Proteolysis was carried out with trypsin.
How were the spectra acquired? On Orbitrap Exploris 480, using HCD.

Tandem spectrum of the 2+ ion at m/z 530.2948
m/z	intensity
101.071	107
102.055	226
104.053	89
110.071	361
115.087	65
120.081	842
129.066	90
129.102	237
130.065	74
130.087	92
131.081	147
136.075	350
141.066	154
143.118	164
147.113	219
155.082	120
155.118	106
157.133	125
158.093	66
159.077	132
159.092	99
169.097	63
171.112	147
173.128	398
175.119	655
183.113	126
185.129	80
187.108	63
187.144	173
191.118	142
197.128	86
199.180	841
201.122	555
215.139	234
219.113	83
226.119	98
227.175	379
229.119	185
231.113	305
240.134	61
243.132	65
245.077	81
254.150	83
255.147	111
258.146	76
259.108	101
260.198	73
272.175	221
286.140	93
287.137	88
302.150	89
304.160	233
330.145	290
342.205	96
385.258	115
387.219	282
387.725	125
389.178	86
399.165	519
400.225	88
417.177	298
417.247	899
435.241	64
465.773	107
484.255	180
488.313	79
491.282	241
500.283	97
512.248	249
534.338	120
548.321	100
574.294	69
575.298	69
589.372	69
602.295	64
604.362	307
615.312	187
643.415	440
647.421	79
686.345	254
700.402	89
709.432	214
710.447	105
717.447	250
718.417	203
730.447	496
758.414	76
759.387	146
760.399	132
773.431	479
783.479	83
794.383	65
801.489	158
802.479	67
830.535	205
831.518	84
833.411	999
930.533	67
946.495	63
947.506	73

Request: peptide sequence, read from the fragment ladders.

Charge 2+ and m/z 530.2948 put the neutral mass of the precursor at 1058.575 Da.

y fragments, read from the C-terminus, starting with one water and one proton (19.018):
y1 175.119: +156.101 = R
y2 272.175: +97.056 = P
y3 385.258: +113.083 = L/I
y4 500.283: +115.025 = D
y5 615.312: +115.029 = D
y6 686.345: +71.033 = A
y7 833.411: +147.066 = F
y8 946.495: +113.084 = L/I
Last y -> MH+ (whole peptide): 113.09 = L/I

It matches IIFADDLPR, which is 1058.576 Da by calculation. The masses do not tell L from I, so that choice is not read from the ladders.

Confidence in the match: 99%
Identified fragments: 120.081 immonium F | 158.093 y1-NH3 | 175.119 y1 | 199.180 a2 | 227.175 b2 | 255.147 y2-NH3 | 272.175 y2 | 385.258 y3 | 500.283 y4 | 615.312 y5 | 686.345 y6 | 833.411 y7 | 946.495 y8 | 947.506 y8 M+1